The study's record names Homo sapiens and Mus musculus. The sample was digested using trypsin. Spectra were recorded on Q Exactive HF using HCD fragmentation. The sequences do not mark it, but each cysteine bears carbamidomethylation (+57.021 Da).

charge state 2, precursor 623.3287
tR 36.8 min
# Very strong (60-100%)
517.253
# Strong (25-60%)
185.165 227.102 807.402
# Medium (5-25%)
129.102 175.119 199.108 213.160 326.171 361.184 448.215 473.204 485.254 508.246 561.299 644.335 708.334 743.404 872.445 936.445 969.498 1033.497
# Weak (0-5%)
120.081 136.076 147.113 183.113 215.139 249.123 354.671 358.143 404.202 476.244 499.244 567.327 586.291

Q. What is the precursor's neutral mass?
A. The calculation (m/z − 1.00728) × 2 returns 1244.643 Da.

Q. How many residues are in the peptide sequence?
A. 11 amino acid residues.

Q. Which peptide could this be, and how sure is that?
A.
* LVPEVM(+15.99)LSGER, probability 0.99

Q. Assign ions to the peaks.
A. y1 175.119, a2 185.165, internal PE-28 199.108, b2 213.160, internal PE 227.102, internal VPE 326.171, y6^2+ 354.671, y3 361.184, y7^2+ 404.202, y4 448.215, internal PEVM(+15.99) 473.204, y9-64^2+ 485.254, y9-18^2+ 508.246, y9^2+ 517.253, y5 561.299, internal PEVM(+15.99)L 586.291, y6-64 644.335, y6 708.334, y7-64 743.404, y7 807.402, y8-64 872.445, y8 936.445, y9-64 969.498, y9 1033.497